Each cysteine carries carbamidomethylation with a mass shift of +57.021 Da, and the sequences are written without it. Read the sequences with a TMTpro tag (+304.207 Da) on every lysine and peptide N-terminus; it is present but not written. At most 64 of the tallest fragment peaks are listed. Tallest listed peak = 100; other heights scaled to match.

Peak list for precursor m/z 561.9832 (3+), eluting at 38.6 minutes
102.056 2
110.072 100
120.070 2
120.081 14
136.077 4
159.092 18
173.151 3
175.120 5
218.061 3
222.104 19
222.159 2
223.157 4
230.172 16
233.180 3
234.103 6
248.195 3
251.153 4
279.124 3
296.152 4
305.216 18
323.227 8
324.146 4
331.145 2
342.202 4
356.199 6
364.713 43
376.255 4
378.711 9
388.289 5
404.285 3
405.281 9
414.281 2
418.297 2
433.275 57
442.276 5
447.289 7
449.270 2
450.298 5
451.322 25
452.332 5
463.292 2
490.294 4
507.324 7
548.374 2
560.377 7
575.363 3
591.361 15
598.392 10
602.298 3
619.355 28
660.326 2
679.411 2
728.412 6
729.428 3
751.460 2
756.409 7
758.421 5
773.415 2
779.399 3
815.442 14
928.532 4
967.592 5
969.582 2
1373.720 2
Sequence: QWHLGCFK (confident)
Calculated mass: 1682.9212 Da
Precursor mass error: +3.9 ppm
Backbone bonds with an ion: 7 of 7
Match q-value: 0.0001
Measured neutral mass: 1682.928 Da
Order not fixed by the main ion series: none
Peaks accounted for: y1 +K = 451.322 | y2 +F = 598.392 | y3 +C = 758.421 | y4 +G = 815.442 | y5 +L = 928.532 | b1 +Q = 433.275 | b2 +W = 619.355 | b3 +H = 756.409 | b3++ = 378.711 | a1 = 405.281 | a2 = 591.361 | a3 = 728.412 | internal GC = 218.061 | internal HL-CO = 223.157 | internal HL = 251.153 | internal WH-CO = 296.152 | internal WH = 324.146 | internal LGC = 331.145 | Imm-H = 110.072 | Imm-F = 120.081 | Imm-W = 159.092 | whole tag = 305.216

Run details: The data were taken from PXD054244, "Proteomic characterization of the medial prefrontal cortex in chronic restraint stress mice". Species of origin: Mus musculus. The sample: material: medial prefrontal cortex. Protease for the digest: trypsin. The experiment used Orbitrap Fusion Lumos as its mass spectrometer.